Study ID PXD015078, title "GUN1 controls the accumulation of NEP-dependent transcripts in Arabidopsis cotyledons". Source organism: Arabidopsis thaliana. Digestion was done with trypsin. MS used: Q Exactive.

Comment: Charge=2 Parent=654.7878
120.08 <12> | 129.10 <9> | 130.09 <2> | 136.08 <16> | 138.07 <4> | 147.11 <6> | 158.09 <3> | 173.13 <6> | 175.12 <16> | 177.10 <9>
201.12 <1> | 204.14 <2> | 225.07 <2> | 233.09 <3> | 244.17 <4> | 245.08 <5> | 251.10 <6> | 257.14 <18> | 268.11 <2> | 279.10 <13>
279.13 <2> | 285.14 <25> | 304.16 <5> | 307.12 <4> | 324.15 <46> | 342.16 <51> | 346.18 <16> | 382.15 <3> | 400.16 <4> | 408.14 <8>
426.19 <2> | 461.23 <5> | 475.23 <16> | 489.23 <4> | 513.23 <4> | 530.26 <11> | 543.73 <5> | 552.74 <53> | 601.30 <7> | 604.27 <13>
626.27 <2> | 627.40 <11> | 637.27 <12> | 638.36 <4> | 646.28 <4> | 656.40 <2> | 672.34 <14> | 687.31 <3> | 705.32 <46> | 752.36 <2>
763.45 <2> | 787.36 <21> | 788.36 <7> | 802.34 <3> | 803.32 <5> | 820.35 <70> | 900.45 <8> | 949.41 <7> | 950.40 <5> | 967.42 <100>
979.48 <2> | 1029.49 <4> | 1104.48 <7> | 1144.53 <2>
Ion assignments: y(1) +R at 175.12, y(3) +GN at 346.18, y(4) +E at 475.23, y(6) +TE at 705.32, y(7) +D at 820.35, y(8) +F at 967.42, y(9) +H at 1104.48, y(9)(2+) at 552.74, y(10)(2+) +F at 626.27, b(3) +GFH at 342.16, b(4) +F at 489.23, y(1)-NH3 at 158.09, y(6)-H2O at 687.31, y(7)-H2O at 802.34, y(7)-NH3 at 803.32, y(8)-H2O at 949.41, y(8)-NH3 at 950.40, y(9)-H2O(2+) at 543.73, b(3)-H2O at 324.15, a(2) at 177.10, a(4) at 461.23, prec-NH3(2+) at 646.28, FH-CO internal at 257.14, FH internal at 285.14, HFD internal at 400.16, Imm-F at 120.08
Top candidate: GFHFDTEEGNR
Chance of being right: 99%
Monoisotopic mass: 1307.5531 Da
Residues the ladder does not order: T6-E7, G9-N10